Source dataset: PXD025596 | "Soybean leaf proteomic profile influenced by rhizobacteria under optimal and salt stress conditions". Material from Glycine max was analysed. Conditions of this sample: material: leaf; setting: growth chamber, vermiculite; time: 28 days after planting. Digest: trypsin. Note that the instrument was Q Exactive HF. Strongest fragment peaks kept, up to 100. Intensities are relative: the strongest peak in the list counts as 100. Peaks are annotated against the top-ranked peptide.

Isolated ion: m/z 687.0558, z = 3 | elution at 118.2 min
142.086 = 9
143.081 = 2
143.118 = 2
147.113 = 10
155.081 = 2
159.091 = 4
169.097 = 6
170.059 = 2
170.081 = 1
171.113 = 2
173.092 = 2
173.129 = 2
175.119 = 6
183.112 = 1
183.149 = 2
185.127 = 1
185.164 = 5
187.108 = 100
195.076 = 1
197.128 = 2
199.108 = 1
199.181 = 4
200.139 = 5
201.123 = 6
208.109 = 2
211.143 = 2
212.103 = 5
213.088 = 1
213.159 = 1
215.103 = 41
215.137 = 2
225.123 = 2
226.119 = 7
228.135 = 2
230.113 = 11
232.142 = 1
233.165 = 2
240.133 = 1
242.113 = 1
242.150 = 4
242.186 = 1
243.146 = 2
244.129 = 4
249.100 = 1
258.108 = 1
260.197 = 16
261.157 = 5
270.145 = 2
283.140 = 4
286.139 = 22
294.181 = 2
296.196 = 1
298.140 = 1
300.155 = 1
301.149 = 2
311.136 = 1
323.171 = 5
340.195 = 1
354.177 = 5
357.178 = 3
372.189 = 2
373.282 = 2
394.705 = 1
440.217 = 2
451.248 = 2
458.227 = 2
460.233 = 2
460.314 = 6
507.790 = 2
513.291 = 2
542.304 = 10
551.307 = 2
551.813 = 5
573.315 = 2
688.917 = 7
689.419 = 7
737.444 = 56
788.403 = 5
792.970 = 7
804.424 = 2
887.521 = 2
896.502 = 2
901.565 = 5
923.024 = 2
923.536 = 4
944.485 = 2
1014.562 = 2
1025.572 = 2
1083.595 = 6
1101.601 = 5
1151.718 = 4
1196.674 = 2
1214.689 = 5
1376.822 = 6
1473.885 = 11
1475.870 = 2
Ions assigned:
- y1 +K, 147.113
- y2 +L, 260.197
- y3 +I, 373.282
- y4 +S, 460.314
- y8, 901.565
- y10 +HL, 1151.718
- y12 +PQ, 1376.822
- y12 2+, 688.917
- y13 +P, 1473.885
- y13 2+, 737.444
- y16 2+ +ATQ, 887.521
- y17 2+ +A, 923.024
- b2 +DV, 215.103
- b3 +A, 286.139
- b4 +A, 357.178
- b5 +T, 458.227
- y2-H2O, 242.186
- y14-NH3 2+, 792.970
- b5-H2O, 440.217
- a2, 187.108
- int(AA), 143.081
- int(VA-CO), 143.118
- int(AT-H2O), 155.081
- int(VA), 171.113
- int(AT), 173.092
- int(LS-CO), 173.129
- int(LS-H2O), 183.112
- int(LS), 201.123
- int(TQ-H2O), 212.103
- int(QP), 226.119
- int(TQ), 230.113
- int(QL), 242.150
- int(AAT), 244.129
- int(ATQ-H2O), 283.140
- int(ATQ), 301.149
- int(QPP), 323.171
- int(AATQ), 372.189
- int(PPQH), 460.233
- int(PPQHL), 573.315
- y12 2+ 13C, 689.419
Best candidate: DVAATQPPQHLSQLLSILK, probability 99%
Modifications: none
Molecular formula: C92H155N25O28
Monoisotopic mass: 2058.1473 Da
Backbone bonds with an ion: 12 of 18
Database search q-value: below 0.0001